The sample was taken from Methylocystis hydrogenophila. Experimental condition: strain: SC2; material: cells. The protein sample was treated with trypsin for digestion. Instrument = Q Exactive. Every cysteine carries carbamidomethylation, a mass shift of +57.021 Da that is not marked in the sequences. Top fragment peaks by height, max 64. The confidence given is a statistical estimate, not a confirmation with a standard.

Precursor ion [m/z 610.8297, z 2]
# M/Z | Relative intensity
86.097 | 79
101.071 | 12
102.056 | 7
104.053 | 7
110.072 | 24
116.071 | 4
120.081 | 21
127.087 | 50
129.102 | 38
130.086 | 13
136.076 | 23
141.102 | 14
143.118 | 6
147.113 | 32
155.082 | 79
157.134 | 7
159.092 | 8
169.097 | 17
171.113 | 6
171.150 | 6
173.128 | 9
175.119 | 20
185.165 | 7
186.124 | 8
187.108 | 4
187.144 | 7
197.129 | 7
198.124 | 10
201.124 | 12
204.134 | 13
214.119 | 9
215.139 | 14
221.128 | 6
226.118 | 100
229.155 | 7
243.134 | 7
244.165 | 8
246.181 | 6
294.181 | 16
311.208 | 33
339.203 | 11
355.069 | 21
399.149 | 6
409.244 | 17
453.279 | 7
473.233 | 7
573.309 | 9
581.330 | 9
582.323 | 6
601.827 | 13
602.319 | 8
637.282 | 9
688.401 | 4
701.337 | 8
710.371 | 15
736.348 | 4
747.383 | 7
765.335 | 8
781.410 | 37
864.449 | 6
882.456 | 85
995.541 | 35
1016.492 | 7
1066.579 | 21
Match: GPALTAETAYVK (prob. 99%)
Modifications: none
Calculated monoisotopic mass: 1219.6449 Da
Precursor mass error: -0.0 ppm
Matched intensity: 72%
Cleavages seen: 10 of 11
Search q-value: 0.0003
Measured neutral mass: 1219.645 Da
Order not fixed by the main ion series: T8-A9
Fragment assignments: 147.113 y1 | 246.181 y2 | 409.244 y3 | 581.330 y5 | 710.371 y6 | 781.410 y7 | 882.456 y8 | 995.541 y9 | 1066.579 y10 | 582.323 y11++ | 155.082 b2 | 226.118 b3 | 339.203 b4 | 129.102 y1-H2O | 130.086 y1-NH3 | 229.155 y2-NH3 | 864.449 y8-H2O | 573.309 y11-H2O++ | 127.087 a2 | 198.124 a3 | 311.208 a4 | 601.827 p-H2O++ | 602.319 p-NH3++ | 141.102 int PA-CO | 169.097 int PA | 187.144 int LT-CO | 197.129 int LT-H2O | 215.139 int LT | 86.097 imm(L/I) | 102.056 imm(E) | 136.076 imm(Y)